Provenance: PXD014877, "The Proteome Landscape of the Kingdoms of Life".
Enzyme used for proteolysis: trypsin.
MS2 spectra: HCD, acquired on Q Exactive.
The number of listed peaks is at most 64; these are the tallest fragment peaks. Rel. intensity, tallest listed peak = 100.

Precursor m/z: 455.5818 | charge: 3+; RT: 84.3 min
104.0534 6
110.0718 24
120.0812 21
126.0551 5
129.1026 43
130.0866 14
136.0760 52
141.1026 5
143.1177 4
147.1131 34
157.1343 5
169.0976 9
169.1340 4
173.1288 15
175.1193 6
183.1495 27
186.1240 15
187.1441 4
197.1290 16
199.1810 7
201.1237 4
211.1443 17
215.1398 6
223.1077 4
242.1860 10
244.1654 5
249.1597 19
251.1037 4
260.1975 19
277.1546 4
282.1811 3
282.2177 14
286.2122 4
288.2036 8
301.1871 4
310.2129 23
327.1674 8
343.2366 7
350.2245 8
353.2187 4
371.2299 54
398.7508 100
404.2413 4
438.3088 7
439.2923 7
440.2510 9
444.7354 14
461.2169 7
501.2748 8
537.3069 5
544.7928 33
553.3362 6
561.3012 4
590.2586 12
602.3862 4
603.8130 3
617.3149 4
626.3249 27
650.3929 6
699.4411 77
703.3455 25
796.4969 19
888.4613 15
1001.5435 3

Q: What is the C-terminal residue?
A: Lysine [K].

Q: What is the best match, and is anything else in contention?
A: IYSLK[+57.0215]IEC[+57.0215]GPK [probable]

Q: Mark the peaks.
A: 129.10: y1-H2O, 130.09: y1-NH3, 136.08: imm. Y, 147.11: y1, 244.17: y2, 249.16: a2, 277.15: b2, 301.19: y3, 444.74: y7++, 461.22: y4, 501.27: y8++, 544.79: y9++, 590.26: y5, 617.31: y10-H2O++, 626.32: y10++, 703.35: y6, 888.46: y7, 1001.54: y8

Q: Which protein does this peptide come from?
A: Ubiquitin-conjugating enzyme E2 variant 1 (UBE2V1, Q90879, Gallus gallus), residues 62 to 72; it is shared, with other genes numbering 10.